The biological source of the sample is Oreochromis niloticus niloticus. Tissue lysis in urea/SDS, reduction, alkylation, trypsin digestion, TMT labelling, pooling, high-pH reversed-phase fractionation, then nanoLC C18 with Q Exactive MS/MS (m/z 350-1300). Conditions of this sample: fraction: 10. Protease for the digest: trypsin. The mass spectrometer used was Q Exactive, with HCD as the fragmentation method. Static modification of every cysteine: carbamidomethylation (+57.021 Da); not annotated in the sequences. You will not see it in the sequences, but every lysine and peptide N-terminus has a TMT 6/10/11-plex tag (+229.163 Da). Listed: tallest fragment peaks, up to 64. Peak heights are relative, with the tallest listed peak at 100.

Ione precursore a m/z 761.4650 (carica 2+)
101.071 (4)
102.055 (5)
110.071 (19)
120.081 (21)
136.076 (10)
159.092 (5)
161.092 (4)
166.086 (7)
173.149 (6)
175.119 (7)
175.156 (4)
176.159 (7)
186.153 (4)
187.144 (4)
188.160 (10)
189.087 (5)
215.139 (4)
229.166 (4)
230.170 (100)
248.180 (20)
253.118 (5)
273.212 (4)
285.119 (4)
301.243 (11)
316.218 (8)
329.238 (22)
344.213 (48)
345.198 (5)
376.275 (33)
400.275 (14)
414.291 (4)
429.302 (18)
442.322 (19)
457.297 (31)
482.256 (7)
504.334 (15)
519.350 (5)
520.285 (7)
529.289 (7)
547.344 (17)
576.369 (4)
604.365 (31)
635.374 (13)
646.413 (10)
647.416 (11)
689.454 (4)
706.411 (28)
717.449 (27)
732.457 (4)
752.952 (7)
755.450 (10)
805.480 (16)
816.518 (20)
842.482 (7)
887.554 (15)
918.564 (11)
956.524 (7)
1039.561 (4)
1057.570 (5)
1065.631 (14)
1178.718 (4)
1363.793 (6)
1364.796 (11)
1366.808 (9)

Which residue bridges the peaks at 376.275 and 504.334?
The gap is 128.059, which matches glutamine (Q), residue mass 128.059.

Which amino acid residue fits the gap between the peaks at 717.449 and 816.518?
A residue mass of 99.068, that of valine (V), matches the observed gap of 99.069.

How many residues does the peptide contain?
9 residues long.

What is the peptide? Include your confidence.
NIFLVAMQK (prob. 0.99)

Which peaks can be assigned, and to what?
{"Q immonium": 101.071, "F immonium": 120.081, "whole tag": 230.170, "a1": 316.218, "b1": 344.213, "y4-NH3++": 345.198, "y1": 376.275, "a2": 429.302, "b2": 457.297, "y2": 504.334, "a3": 576.369, "b3": 604.365, "y3": 635.374, "a4": 689.454, "y4": 706.411, "b4": 717.449, "precursor-NH3++": 752.952, "y5": 805.480, "b5": 816.518, "b6": 887.554, "y6": 918.564, "y7": 1065.631, "y8": 1178.718}